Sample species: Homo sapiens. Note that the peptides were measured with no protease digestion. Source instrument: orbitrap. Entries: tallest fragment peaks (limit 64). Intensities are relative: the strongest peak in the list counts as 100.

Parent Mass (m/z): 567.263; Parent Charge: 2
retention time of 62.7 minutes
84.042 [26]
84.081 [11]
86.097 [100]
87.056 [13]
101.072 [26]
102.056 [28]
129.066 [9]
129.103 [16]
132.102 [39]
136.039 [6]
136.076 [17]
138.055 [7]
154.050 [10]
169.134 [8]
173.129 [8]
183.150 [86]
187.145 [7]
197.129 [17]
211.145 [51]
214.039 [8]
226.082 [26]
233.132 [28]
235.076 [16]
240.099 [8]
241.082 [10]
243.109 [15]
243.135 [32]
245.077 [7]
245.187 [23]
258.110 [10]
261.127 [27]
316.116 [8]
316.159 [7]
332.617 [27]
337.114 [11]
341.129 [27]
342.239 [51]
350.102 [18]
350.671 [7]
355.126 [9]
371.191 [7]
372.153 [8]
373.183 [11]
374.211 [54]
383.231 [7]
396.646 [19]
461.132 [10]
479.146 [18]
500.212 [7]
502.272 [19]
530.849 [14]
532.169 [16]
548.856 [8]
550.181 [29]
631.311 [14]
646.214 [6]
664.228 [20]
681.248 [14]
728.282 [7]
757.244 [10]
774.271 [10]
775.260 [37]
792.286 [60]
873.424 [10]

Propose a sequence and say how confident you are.
- SM[Oxidation]DEANQPLL (prob. 99%)

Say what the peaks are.
y1: 132.10
y2: 245.19
y3: 342.24
b2: 235.08
b3: 350.10
b4: 479.15
b5: 550.18
b6: 664.23
b7: 792.29
b4-H2O: 461.13
b5-H2O: 532.17
b6-H2O: 646.21
b7-CH4SO: 728.28
b7-H2O: 774.27
b7-NH3: 775.26
internal DEA: 316.12
imm. L/I: 86.10
imm. N: 87.06
imm. Q: 101.07
imm. E: 102.06

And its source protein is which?
5,6-dihydroxyindole-2-carboxylic acid oxidase (TYRP1, P17643), residues 506 to 515.

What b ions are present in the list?
b2, b3, b4, b5, b6 and b7.

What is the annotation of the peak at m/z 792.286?
The peak at m/z 792.286 is assigned to b7, which represents the first 7 residues (SMDEANQ), charge 1+.

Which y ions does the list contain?
y1, y2 and y3.